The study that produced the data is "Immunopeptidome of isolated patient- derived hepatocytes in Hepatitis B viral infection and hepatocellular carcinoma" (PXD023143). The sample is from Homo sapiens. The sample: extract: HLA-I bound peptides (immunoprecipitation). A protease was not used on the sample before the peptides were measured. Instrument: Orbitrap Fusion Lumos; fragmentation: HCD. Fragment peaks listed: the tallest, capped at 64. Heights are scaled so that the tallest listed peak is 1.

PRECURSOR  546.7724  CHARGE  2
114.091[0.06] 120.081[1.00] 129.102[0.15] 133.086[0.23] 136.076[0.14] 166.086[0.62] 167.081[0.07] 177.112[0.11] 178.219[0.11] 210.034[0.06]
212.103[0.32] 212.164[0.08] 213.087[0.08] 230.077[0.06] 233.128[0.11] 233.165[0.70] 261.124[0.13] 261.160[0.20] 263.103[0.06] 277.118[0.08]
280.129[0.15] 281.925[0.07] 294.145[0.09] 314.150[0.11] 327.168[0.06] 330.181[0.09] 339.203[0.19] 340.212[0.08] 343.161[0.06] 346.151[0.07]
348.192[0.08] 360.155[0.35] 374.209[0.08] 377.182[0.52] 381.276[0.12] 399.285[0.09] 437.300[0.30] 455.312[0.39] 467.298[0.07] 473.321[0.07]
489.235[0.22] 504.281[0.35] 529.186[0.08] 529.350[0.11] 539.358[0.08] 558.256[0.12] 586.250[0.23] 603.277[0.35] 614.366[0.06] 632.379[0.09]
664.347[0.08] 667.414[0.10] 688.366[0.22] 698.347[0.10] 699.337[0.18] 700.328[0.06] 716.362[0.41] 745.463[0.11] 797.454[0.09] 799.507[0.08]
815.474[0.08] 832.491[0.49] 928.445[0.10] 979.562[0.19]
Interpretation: PYLDNLPNF
Estimated probability: 0.99
Mods: none | Calculated mass: 1091.5288 Da | Error: +1.4 ppm | Bonds covered: 7 of 8 | Precursor neutral mass: 1091.530 Da
Ion assignments: 120.081 (F immonium), 136.076 (Y immonium), 166.086 (y1+), 212.103 (PN internal), 230.077 (DN internal), 233.128 (a2+), 261.124 (b2+), 263.103 (y2-NH3+), 280.129 (y2+), 343.161 (LDN internal), 360.155 (y3-NH3+), 374.209 (b3+), 377.182 (y3+), 489.235 (b4+), 586.250 (b5-NH3+), 603.277 (b5+), 688.366 (a6+), 698.347 (b6-H2O+), 699.337 (b6-NH3+), 716.362 (b6+)